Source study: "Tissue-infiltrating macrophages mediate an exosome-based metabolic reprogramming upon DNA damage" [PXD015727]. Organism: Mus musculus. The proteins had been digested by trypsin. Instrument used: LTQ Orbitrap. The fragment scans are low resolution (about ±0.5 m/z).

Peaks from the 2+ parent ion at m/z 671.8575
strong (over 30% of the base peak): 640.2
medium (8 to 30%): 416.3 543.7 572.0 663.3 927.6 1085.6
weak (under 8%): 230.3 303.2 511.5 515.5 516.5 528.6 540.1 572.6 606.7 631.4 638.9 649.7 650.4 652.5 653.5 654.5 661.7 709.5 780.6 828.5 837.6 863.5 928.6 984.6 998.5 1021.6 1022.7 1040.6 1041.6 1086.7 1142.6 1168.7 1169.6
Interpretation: [Carbamidomethyl]-TVSAM[Oxidation]QHVLQR
Reliability: tentative, 45%
Lower-ranked matches: TVSAM[Oxidation]QH[Carbamidomethyl]VLQR - speculative, 25%
Positional isomers that this scan does not fully resolve.
Peak identities, taking the likeliest candidate: 1085.6 y(9)+, 543.7 y(9)++, 416.3 b(4)+ or y(3)+, 927.6 y(7)+ or b(8)+, 652.5 y(5)+, 1086.7 y(9)+ isotope, 515.5 y(4)+, 1040.6 b(9)+, 828.5 b(7)+, 1168.7 b(10)+, 780.6 y(6)+, 303.2 y(2)+, 998.5 y(8)+, 1169.6 b(10)+ isotope, 230.3 a(2)+, 516.5 y(4)+ isotope, 1041.6 b(9)+ isotope